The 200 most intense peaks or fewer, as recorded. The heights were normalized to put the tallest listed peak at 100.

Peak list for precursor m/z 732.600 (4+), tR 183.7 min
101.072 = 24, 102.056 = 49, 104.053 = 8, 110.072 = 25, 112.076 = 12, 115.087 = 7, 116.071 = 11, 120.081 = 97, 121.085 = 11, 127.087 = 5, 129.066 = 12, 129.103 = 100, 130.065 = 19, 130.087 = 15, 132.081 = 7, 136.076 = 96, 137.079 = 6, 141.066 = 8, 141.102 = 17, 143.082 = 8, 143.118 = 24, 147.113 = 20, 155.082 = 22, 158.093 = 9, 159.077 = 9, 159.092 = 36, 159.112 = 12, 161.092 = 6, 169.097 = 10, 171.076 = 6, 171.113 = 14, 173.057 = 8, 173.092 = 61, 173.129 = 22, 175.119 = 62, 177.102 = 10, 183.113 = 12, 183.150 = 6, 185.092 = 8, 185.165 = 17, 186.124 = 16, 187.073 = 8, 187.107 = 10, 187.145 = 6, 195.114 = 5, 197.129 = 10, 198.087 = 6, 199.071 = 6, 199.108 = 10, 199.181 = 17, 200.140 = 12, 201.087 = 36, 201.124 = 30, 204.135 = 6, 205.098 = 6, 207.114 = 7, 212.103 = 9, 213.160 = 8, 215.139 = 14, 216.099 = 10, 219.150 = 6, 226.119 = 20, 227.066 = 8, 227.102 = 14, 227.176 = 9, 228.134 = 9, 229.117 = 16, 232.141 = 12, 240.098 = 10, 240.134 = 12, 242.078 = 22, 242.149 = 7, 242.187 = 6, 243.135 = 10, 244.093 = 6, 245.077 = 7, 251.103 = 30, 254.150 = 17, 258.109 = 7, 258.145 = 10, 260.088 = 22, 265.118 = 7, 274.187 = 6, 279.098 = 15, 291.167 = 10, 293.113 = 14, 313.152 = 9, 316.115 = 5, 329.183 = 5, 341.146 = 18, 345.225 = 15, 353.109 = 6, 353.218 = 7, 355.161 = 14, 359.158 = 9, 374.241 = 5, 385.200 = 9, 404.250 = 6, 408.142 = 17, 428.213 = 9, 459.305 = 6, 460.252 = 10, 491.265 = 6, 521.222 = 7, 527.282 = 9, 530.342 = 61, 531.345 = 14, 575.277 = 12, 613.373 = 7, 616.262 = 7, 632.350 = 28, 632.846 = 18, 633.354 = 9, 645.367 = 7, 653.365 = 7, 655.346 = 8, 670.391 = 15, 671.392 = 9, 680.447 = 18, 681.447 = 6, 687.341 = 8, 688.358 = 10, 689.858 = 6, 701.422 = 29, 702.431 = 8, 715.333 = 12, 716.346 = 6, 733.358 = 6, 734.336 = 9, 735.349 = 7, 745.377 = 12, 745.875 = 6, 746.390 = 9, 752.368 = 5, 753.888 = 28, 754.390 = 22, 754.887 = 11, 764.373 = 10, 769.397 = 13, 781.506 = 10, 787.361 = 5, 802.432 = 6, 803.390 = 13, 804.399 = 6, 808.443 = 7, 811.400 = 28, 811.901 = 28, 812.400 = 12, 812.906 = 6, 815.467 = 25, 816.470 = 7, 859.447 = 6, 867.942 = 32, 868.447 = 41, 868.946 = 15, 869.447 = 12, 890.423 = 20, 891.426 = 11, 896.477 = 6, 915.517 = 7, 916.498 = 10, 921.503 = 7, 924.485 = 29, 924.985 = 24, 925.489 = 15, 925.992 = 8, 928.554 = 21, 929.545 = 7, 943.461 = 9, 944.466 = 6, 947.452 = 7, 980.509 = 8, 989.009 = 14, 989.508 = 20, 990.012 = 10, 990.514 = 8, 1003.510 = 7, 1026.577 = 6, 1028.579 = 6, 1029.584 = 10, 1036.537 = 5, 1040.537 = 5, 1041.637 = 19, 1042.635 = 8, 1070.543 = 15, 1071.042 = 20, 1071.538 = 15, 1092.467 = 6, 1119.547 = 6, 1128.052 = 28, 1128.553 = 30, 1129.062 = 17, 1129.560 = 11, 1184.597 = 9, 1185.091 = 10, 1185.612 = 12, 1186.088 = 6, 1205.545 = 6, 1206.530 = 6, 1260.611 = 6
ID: AEDGSVIDYELIDQDARDLYDAGVKR picked at isotope +1 (90%)
Modifications: none
Monoisotopic mass: 2925.3992 Da
Protein: Annexin A2 (ANXA2, P07355)
Order taken from the database: A1-E2, G4-V6, A16-R17, D18-Y20, G23-K25
Fragment matches: Imm-Q 101.072, Imm-E 102.056, Imm-Y 136.076, Imm-Y M+1 137.079, y1-NH3 158.093, a2 173.092, y1 175.119, b2 201.087, internal AGV 228.134, internal DGS-H2O 242.078, internal DAG 244.093, internal DGS 260.088, b3 316.115, internal DGSV 359.158, internal DYE 408.142, y4 459.305, internal IDYE 521.222, y5 530.342, y5 M+1 531.345, y11 2+ 632.350, y11 2+ M+1 632.846, y11 2+ M+2 633.354, y6 645.367, y12 2+ 689.858, y13-NH3 2+ 745.377, y13-NH3 2+ M+1 745.875, y19 3+ 752.368, y13 2+ 753.888, y13 2+ M+1 754.390, y13 2+ M+2 754.887, y14 2+ 811.400, y14 2+ M+1 811.901, y14 2+ M+2 812.400, y14 2+ M+3 812.906, y15 2+ 867.942, y15 2+ M+1 868.447, y15 2+ M+2 868.946, y15 2+ M+3 869.447, y16 2+ 924.485, y16 2+ M+1 924.985, y16 2+ M+2 925.489, y16 2+ M+3 925.992, y17 2+ 989.009, y17 2+ M+1 989.508, y17 2+ M+2 990.012, y17 2+ M+3 990.514, y9 1036.537, y18 2+ 1070.543, y18 2+ M+1 1071.042, y18 2+ M+2 1071.538, y19-NH3 2+ 1119.547, y19 2+ 1128.052, y19 2+ M+1 1128.553, y19 2+ M+2 1129.062, y19 2+ M+3 1129.560, y20 2+ 1184.597, y20 2+ M+1 1185.091

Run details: The sample derives from Homo sapiens. Sample details: material: peripheral blood mononuclear cells; treatment: untreated control; extract: nuclear proteins; method: Q Exactive LC-MS/MS. Proteins were digested with trypsin. Ion dissociation was performed by HCD.